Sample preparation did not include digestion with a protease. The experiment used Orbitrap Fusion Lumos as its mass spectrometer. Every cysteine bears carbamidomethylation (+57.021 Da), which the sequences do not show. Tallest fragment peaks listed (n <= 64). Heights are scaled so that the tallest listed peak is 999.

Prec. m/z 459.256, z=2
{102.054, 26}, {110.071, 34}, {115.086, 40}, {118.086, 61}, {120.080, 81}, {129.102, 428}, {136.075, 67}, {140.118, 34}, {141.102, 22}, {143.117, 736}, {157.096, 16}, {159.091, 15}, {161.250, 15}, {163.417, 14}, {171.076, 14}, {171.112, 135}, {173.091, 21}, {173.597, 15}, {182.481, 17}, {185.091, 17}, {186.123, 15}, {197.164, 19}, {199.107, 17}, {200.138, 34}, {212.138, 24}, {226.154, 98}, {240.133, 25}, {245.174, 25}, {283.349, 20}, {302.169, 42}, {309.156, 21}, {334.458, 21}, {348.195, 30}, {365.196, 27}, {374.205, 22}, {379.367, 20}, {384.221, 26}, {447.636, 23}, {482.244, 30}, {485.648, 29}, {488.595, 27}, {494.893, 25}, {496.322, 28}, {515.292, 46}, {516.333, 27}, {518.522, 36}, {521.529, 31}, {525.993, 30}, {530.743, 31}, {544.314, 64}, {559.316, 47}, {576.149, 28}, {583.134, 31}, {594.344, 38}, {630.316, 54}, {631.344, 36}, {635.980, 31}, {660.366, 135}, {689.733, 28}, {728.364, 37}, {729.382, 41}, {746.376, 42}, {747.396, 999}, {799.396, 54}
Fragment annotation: 118.086 y1, 302.169 y3, 559.316 y5, 660.366 y6, 747.396 y7, 374.205 y7++, 171.112 b2, 515.292 b5, 729.382 y7-H2O, 365.196 y7-H2O++, 240.133 b3-H2O, 348.195 b7-H2O++, 143.117 a2, 157.096 PS-CO internal, 185.091 PS internal, 199.107 TP internal
Best candidate: GLSTRTPSV
ID confidence: high, 99%
PTMs: none
Bonds covered: 6 of 8
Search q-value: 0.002
Protein: Zinc finger protein 362 (ZNF362, Q5T0B9)
Position in protein: 119-127
Observed mass: 916.497 Da
Order not shown by the fragments: G1-L2, P7-S8